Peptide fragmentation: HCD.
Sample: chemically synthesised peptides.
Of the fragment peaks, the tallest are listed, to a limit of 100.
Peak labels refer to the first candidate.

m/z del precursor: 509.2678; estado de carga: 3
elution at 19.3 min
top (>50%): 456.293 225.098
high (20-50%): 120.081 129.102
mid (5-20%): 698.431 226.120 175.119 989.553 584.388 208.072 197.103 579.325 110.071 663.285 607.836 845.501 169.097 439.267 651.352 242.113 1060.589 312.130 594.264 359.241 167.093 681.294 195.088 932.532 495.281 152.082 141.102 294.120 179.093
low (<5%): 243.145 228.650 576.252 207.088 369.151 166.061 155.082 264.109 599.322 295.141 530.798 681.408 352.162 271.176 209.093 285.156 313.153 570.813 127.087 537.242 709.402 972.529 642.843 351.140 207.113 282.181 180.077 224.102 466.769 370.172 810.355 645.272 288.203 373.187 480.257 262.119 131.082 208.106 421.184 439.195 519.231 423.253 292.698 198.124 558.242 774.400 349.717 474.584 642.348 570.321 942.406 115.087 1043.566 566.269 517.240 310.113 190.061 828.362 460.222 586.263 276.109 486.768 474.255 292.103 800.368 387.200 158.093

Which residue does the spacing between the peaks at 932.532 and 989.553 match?
A residue mass of 57.021, that of glycine (G), matches the observed gap of 57.021.

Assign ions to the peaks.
[(175.119, "y1 +R"), (288.203, "y2 +I"), (359.241, "y3 +A"), (456.293, "y4 +P"), (228.650, "y4^2"), (584.388, "y5 +K"), (292.698, "y5^2"), (698.431, "y6 +N"), (349.717, "y6^2"), (845.501, "y7 +F"), (423.253, "y7^2"), (932.532, "y8 +S"), (466.769, "y8^2"), (989.553, "y9 +G"), (495.281, "y9^2"), (1060.589, "y10 +A"), (530.798, "y10^2"), (579.325, "y11^2 +P"), (607.836, "y12^2 +G"), (651.352, "y13^2 +S"), (480.257, "y14^3 +H"), (225.098, "b2 +SH"), (312.130, "b3 +S"), (369.151, "b4 +G"), (537.242, "b6 +PA"), (594.264, "b7 +G"), (681.294, "b8 +S"), (828.362, "b9 +F"), (942.406, "b10 +N"), (158.093, "y1-17"), (271.176, "y2-17"), (439.267, "y4-17"), (681.408, "y6-17"), (972.529, "y9-17"), (486.768, "y9-17^2"), (1043.566, "y10-17"), (570.321, "y11-18^2"), (570.813, "y11-17^2"), (599.322, "y12-17^2"), (642.348, "y13-18^2"), (642.843, "y13-17^2"), (207.088, "b2-18"), (294.120, "b3-18"), (351.140, "b4-18"), (519.231, "b6-18"), (576.252, "b7-18"), (663.285, "b8-18"), (810.355, "b9-18"), (197.103, "a2"), (566.269, "a7"), (800.368, "a9"), (127.087, "internal-GP-28"), (141.102, "internal-PA-28"), (155.082, "internal-GP"), (169.097, "internal-PA"), (224.102, "internal-SGP-18"), (226.120, "internal-GPA"), (242.113, "internal-SGP"), (243.145, "internal-NK"), (262.119, "internal-FN"), (282.181, "internal-PAI"), (313.153, "internal-SGPA"), (460.222, "internal-PAGSF"), (110.071, "imm(H)"), (120.081, "imm(F)")]

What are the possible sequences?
{"SHSGPAGSFNKPAIR": "99%"}